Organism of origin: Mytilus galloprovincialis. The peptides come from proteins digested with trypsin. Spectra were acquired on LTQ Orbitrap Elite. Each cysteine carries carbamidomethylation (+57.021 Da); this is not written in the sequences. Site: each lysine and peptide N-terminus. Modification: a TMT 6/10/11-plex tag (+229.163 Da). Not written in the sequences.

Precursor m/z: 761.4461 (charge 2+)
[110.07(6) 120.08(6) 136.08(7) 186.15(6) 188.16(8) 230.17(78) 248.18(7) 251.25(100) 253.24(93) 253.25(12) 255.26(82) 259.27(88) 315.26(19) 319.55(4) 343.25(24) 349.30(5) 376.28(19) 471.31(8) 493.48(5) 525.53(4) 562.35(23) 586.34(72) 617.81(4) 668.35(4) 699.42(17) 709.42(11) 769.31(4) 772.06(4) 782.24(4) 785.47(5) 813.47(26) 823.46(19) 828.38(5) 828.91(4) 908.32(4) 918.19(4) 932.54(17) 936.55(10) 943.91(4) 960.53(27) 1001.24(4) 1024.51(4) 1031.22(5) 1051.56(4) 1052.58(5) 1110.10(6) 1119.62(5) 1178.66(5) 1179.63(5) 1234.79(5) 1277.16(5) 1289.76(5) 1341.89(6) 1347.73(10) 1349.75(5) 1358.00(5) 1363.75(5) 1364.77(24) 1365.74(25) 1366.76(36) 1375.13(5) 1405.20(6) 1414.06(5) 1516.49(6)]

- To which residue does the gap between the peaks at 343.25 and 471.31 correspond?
  The gap equals 128.06 and corresponds to glutamine (Q), which has a residue mass of 128.06.

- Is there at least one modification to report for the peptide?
  No modifications to list.

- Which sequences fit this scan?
  LQDINFWK (0.99)

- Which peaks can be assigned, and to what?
  - y1 +K, 376.28
- y2 +W, 562.35
- y3 +F, 709.42
- y4 +N, 823.46
- y5 +I, 936.55
- y6 +D, 1051.56
- y7 +Q, 1179.63
- b1 +L, 343.25
- b2 +Q, 471.31
- b3 +D, 586.34
- b4 +I, 699.42
- b5 +N, 813.47
- b6 +F, 960.53
- a1, 315.26
- a5, 785.47
- a6, 932.54
- immonium F, 120.08
- cleaved tag, 230.17

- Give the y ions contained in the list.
  y1, y2, y3, y4, y5, y6 and y7.

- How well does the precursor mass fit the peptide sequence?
  Expected m/z 761.4451; deviation +1.3 ppm.

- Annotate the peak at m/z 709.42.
  It is y3 at m/z 709.42: the last 3 residues (FWK), charge 1+.

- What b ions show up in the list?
  b1, b2, b3, b4, b5 and b6.